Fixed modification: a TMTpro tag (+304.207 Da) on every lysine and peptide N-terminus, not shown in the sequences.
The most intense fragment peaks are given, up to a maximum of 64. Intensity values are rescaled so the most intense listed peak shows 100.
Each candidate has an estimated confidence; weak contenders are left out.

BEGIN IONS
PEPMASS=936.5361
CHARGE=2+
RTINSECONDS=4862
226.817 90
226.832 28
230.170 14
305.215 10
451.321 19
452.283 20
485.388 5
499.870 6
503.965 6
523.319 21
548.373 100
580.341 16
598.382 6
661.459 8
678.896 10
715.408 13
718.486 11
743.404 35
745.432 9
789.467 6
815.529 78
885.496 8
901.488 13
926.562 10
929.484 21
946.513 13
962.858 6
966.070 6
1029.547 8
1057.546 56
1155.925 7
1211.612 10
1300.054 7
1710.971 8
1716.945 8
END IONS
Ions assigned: y1 = 451.321 | y2 = 548.373 | y3 = 661.459 | y4 = 718.486 | y5 = 815.529 | b1 = 452.283 | b2 = 523.319 | b3 = 580.341 | b4 = 743.404 | b5 = 929.484 | b6 = 1057.546 | b8 = 1211.612 | y6-NH3 = 926.562 | a4 = 715.408 | a5 = 901.488 | a6 = 1029.547 | tag ion = 305.215
Top hit: FAGYWQPGLPK
Est. probability: 0.99
Close rivals: none
Chemical formula: C79[13C]14H136N16[15N]4O20
Theoretical neutral mass: 1871.0591 Da
Precursor mass error: -0.8 ppm
Bonds covered: 10 of 10
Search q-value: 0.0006
Observed mass: 1871.058 Da
Order taken from the database: none

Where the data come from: Digestion protease: trypsin. Data acquired on Orbitrap Fusion Lumos.